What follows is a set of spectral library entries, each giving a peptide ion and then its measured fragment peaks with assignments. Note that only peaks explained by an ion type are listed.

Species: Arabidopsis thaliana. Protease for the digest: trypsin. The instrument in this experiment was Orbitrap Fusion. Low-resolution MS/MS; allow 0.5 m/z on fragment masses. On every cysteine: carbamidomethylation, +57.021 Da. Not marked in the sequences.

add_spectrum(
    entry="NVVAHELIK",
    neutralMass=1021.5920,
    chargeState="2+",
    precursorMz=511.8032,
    mz=[129.3,147.2,186.3,214.3,260.3,313.3,367.4,405.5,639.4,710.5,711.5,763.5,809.5,810.6,876.5,908.6,909.5],
    intensity=[348,342,999,470,121,145,144,354,155,375,164,161,819,399,81,42,31],
    annotation=["y1-H2O","y1","a2","b2","y2","b3","b4-NH3","y7^2","y5","y6","y6 13C","b7","y7","y7 13C","b8","y8","y8 13C"]
)
Reliability: 0.99